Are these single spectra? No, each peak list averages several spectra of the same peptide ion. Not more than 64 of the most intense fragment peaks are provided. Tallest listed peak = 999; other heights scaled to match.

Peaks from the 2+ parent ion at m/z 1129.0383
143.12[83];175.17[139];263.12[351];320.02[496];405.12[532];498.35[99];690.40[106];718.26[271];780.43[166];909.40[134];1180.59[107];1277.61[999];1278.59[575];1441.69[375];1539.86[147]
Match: DM[Oxidation]GIVDAVYPSALETADQAFK
Confidence: highly likely
Monoisotopic mass: 2256.0620 Da
Explained intensity: 85%
Residues the ladder does not order: D1-M2, I4-A7, V8-Y9, S11-L13, T15-K21
Assignments: b2+ 263.12 | b3+ 320.02 | a4+ 405.12 | a7+ 690.40 | b7+ 718.26 | y7+ 780.43 | y8+ 909.40 | y11+ 1180.59 | y12+ 1277.61 | y12+ isotope 1278.59 | y14+ 1539.86

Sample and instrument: Source organism: Zea mays. Frag. method: HCD. Low-resolution MS/MS; allow 0.5 m/z on fragment masses.